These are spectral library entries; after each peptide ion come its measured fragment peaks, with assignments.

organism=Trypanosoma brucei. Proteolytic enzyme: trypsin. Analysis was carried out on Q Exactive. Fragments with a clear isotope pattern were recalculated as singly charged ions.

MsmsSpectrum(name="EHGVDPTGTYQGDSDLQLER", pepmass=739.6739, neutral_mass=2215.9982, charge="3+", peaks={101.072: (12, "imm Q"), 109.029: 3, 110.072: (7, "imm H"), 119.049: 3, 120.081: 14, 126.055: 17, 127.039: 16, 129.103: 18, 130.086: 5, 136.076: (83, "imm Y"), 138.055: 45, 144.065: 3, 145.050: 8, 147.113: 9, 157.134: 34, 158.093: (2, "y1-17"), 163.060: 2, 168.066: 17, 171.114: 2, 173.044: 3, 175.119: (22, "y1"), 181.098: 7, 185.129: 12, 186.074: 8, 204.087: 35, 204.135: 10, 217.083: 2, 221.104: 2, 223.156: 3, 233.165: 25, 237.124: 3, 240.098: 5, 242.150: (3, "internal-LQ"), 248.161: 9, 249.099: (10, "b2-18"), 251.151: 4, 261.160: 16, 267.109: (10, "b2"), 275.172: 7, 292.131: (7, "internal-YQ"), 304.130: 2, 304.162: (9, "y2"), 324.131: (3, "b3"), 324.193: 2, 345.665: 2, 358.210: 2, 359.193: 3, 376.220: 7, 390.203: 2, 395.231: 9, 405.189: (3, "b4-18"), 417.246: (11, "y3"), 423.197: (5, "b4"), 438.697: (8, "b9-18^2"), 489.305: 7, 494.298: 3, 497.227: 2, 506.229: 3, 520.217: (24, "b5-18"), 528.281: (2, "y4-17"), 538.226: (16, "b5"), 545.304: (13, "y4"), 560.279: 7, 588.373: 5, 607.146: 11, 651.345: 5, 658.391: (20, "y5"), 659.360: 3, 671.310: 2, 685.339: 2, 709.330: 3, 718.317: (5, "b7-18"), 757.335: 2, 773.420: (11, "y6"), 793.349: (10, "b8"), 802.368: 2, 822.418: 2, 831.464: 6, 840.368: 5, 850.366: 4, 858.384: 8, 860.450: (33, "y7"), 876.388: (32, "b9-18"), 889.433: 2, 894.396: (32, "b9"), 959.523: 2, 975.480: (14, "y8"), 990.454: 2, 999.488: 2, 1014.474: (2, "y9-18"), 1015.462: (2, "y9-17"), 1032.496: (100, "y9"), 1039.452: (2, "b10-18"), 1057.466: (6, "b10"), 1142.547: (14, "y10-18"), 1143.536: (20, "y10-17"), 1160.553: (21, "y10"), 1216.633: 7, 1226.607: 3, 1288.576: 3})
Match probability: 0.99

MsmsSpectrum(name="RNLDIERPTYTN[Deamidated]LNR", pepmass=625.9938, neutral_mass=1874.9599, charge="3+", peaks={102.056: (1, "imm E"), 110.072: 4, 112.087: (1, "imm R-17"), 120.081: 2, 129.103: 3, 130.086: 1, 133.043: 1, 136.076: (6, "imm Y"), 147.113: 2, 157.134: 2, 159.092: 1, 169.061: 1, 173.129: 1, 175.119: (5, "y1"), 185.129: 1, 186.088: 2, 201.124: 1, 207.113: 2, 243.109: 1, 263.069: 1, 267.109: 1, 270.146: 1, 294.181: 1, 395.139: 1, 402.247: (7, "y3"), 413.151: 1, 426.133: 1, 499.264: (6, "b4"), 564.316: 2, 592.291: 1, 642.358: 8, 679.343: 7, 707.330: 5, 741.395: (1, "b6"), 765.371: 2, 792.427: 2, 794.421: 1, 805.424: 2, 863.413: 3, 879.460: 6, 897.491: (3, "b7"), 920.448: 4, 962.486: 2, 979.486: (3, "y8"), 985.449: 1, 1065.523: 3, 1067.492: 1, 1114.500: 2, 1231.600: 1, 1280.601: 4, 1377.717: (9, "y11"), 1457.704: (1, "b12-17"), 1474.731: (14, "b12"), 1701.853: (2, "b14"), 1719.874: (2, "y14"), 1831.955: 2, 1858.947: 12, 1875.970: (100, "parent")})
Match probability: 0.98

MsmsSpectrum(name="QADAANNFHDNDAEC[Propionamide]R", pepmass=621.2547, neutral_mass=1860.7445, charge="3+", peaks={101.071: (9, "a1"), 110.072: (38, "imm H"), 112.087: (2, "imm R-17"), 115.087: 2, 120.081: (18, "imm F"), 127.087: 2, 129.103: 7, 141.103: 18, 147.059: 3, 147.113: 3, 154.098: 16, 155.082: 27, 158.093: (3, "y1-17"), 159.077: (12, "internal-AD-28"), 172.109: (17, "a2"), 175.120: (10, "y1"), 182.093: (15, "b2-18"), 183.077: (20, "b2-17"), 183.149: 2, 186.088: (4, "internal-AN"), 186.124: 5, 187.072: (12, "internal-AD"), 200.103: (7, "b2"), 229.093: (6, "internal-NN"), 230.077: (3, "internal-DN"), 253.094: (6, "internal-HD"), 257.197: 4, 258.108: (4, "internal-ADA"), 268.165: 4, 270.108: 3, 285.135: (5, "internal-FH"), 297.120: (10, "b3-18"), 298.104: (45, "b3-17"), 323.135: 4, 332.140: (6, "y2-17"), 341.146: 13, 349.166: (40, "y2"), 368.159: (7, "b4-18"), 369.141: (23, "b4-17"), 384.259: 6, 394.174: 3, 439.190: (6, "b5-18"), 478.209: (7, "y3"), 482.162: (3, "internal-HDND"), 549.247: (35, "y4"), 553.236: (5, "b6-18"), 554.225: (3, "b6-17"), 570.323: 6, 587.314: 6, 604.240: 3, 614.326: 4, 637.752: (2, "y10-17^2"), 646.261: (13, "y10^2"), 664.272: (11, "y5"), 667.280: (14, "b7-18"), 668.271: (8, "b7-17"), 682.245: 4, 686.262: 8, 694.773: (8, "y11-17^2"), 700.270: 3, 740.288: 4, 745.387: 9, 775.314: 4, 778.317: (35, "y6"), 780.309: 4, 786.351: 5, 814.349: (11, "b8-18"), 814.807: 3, 815.340: (9, "b8-17"), 858.474: 10, 876.312: (3, "y7-17"), 893.344: (77, "y7"), 951.402: (6, "b9-18"), 957.539: 19, 1012.386: (4, "y8-18"), 1013.370: (3, "y8-17"), 1030.403: (100, "y8"), 1032.393: 5, 1066.434: (7, "b10-18"), 1142.427: 2, 1177.468: (28, "y9"), 1187.446: 3, 1241.725: 41, 1257.463: 10, 1292.505: 10, 1295.503: (6, "b12-18"), 1301.489: 3, 1389.527: 14, 1405.551: (49, "y11"), 1416.521: 9, 1442.548: 4, 1459.568: (18, "y12-17"), 1476.592: (47, "y12"), 1487.546: 7, 1530.603: (8, "y13-17"), 1547.630: (15, "y13"), 1645.627: (14, "y14-17"), 1662.654: (26, "y14"), 1826.718: 22, 1843.740: 93})
Match probability: 0.90